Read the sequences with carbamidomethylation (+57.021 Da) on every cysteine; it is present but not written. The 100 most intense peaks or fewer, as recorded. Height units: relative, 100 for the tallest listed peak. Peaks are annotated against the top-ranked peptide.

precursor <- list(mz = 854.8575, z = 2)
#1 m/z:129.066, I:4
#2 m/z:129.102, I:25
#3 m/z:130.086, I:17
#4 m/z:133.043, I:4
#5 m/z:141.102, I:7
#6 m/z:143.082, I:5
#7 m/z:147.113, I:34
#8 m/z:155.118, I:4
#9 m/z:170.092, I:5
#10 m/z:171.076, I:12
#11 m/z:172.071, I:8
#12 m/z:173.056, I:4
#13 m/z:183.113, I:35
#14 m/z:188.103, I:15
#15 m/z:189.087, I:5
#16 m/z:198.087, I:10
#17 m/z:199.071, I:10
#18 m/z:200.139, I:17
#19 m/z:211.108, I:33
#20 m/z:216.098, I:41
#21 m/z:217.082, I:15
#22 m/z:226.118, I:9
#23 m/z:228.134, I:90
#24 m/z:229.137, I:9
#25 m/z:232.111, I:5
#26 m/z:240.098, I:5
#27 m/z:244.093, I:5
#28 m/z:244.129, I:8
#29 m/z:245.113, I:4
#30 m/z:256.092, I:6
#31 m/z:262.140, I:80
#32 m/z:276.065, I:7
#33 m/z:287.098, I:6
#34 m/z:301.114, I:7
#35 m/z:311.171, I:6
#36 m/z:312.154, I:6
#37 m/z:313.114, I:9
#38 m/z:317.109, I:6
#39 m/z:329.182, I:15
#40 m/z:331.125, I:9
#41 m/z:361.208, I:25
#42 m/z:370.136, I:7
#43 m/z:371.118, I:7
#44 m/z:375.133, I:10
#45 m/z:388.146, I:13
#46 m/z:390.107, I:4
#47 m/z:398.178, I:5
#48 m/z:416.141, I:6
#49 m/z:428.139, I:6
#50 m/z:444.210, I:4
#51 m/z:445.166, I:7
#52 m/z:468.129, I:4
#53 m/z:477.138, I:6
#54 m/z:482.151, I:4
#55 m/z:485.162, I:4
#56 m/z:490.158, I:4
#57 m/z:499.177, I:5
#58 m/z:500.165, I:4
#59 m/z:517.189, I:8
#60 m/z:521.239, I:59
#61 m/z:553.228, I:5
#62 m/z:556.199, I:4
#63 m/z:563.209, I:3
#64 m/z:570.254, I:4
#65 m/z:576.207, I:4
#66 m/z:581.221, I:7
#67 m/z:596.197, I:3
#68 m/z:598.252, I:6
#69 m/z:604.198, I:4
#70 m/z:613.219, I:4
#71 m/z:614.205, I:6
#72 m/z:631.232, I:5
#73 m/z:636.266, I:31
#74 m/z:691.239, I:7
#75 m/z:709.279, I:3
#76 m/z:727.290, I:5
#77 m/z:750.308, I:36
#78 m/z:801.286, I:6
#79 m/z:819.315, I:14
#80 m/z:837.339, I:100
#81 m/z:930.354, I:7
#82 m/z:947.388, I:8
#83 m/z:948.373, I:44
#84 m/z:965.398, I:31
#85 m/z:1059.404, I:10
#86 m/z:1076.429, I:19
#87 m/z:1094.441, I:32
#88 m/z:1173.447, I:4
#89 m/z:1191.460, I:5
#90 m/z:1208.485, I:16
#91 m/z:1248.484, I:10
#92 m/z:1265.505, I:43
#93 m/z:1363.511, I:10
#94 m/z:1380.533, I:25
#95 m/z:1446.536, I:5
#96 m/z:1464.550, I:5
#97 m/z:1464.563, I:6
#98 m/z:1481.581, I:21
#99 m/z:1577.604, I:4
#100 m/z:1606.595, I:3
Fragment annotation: y1+ +K (147.113); y2+ +D (262.140); y3+ +V (361.208); y4+ +C (521.239); y5+ +D (636.266); y6+ +N (750.308); y7+ +S (837.339); y8+ +Q (965.398); y9+ +E (1094.441); y10+ +N (1208.485); y11+ +G (1265.505); y12+ +N[Deamidated] (1380.533); y13+ +T (1481.581); b2+ +IN (228.134); b3+ +T (329.182); b4+ +N[Deamidated] (444.210); y1-H2O+ (129.102); y1-NH3+ (130.086); y2-H2O+ (244.129); y2-NH3+ (245.113); y8-H2O+ (947.388); y8-NH3+ (948.373); y9-H2O+ (1076.429); y10-NH3+ (1191.460); y11-NH3+ (1248.484); y12-NH3+ (1363.511); y13-NH3+ (1464.550); y14-H2O+ (1577.604); b2-NH3+ (211.108); b3-H2O+ (311.171); b3-NH3+ (312.154); b6-NH3+ (598.252); b7-NH3+ (727.290); a2+ (200.139); GN internal (172.071); N[Deamidated]G internal (173.056); NT-CO internal (188.103); TN[Deamidated]-CO internal (189.087); NT-H2O internal (198.087); TN[Deamidated]-H2O internal (199.071); NT internal (216.098); TN[Deamidated] internal (217.082); NE internal (244.093); DC internal (276.065); N[Deamidated]GN internal (287.098); GNE internal (301.114); NTN[Deamidated]-H2O internal (313.114); SND internal (317.109); NTN[Deamidated] internal (331.125); DCV internal (375.133); NTN[Deamidated]G internal (388.146); NDC internal (390.107); N[Deamidated]GNE internal (416.141); QSND internal (445.166); SNDC internal (477.138); DCVD internal (490.158); immonium C(cam) (133.043); b2+ iso1 (229.137)
Putative peptide: INTN[Deamidated]GNEQSNDCVDK
Assignment confidence: 99%
Modifications: deamidation on N4
Formula: C65H105N21O31S
Theoretical neutral mass: 1707.7006 Da

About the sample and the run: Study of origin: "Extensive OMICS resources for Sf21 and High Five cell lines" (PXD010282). Species listed for the study: Spodoptera frugiperda and Trichoplusia ni. Sample details: strain: Sf21; material: cells; extract: tryptic peptides, high pH reversed-phase prefractionated; method: MaxQuant Andromeda peak list, HCD FTMS. enzyme=trypsin. Multiply charged fragments may be listed at their singly charged m/z, since the data were charge-deconvoluted.